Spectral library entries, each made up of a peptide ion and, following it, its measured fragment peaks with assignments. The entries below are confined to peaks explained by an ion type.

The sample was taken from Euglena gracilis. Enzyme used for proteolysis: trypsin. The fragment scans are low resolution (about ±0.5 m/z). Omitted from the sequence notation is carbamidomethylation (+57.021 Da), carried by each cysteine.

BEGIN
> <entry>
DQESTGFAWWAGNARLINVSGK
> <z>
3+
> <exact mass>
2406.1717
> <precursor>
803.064
244.06: 30 <b2>
373.10: 41 <b3>
543.17: 20 <b5-H2O>
565.30: 15 <y11^2>
600.32: 32 <y12^2>
693.86: 22 <y13^2>
786.90: 24 <y14^2>
797.37: 26 <prec-H2O^3>
821.92: 44 <y15^2>
895.46: 18 <y16^2>
924.47: 93 <y17^2>
974.50: 47 <y18^2>
1018.02: 94 <y19^2>
1083.04: 100 <y20^2>
END
How sure: 0.99

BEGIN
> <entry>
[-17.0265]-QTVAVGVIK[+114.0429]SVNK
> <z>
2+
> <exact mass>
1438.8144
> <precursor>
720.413
294.11: 13 <b3-H2O>
312.12: 20 <b3>
355.17: 9 <a4>
383.16: 73 <b4>
402.21: 9 <y6^2>
447.22: 17 <y4>
454.23: 14 <a5>
479.76: 11 <y8^2>
482.23: 39 <b5>
483.24: 8 <b5 M+1>
529.80: 9 <y9^2>
539.25: 22 <b6>
614.85: 7 <y11^2>
638.32: 29 <b7>
689.37: 36 <y5>
802.46: 41 <y6>
803.46: 7 <y6 M+1>
901.52: 16 <y7>
958.56: 100 <y8>
1057.62: 14 <y9>
1128.67: 8 <y10>
END
How sure: 0.99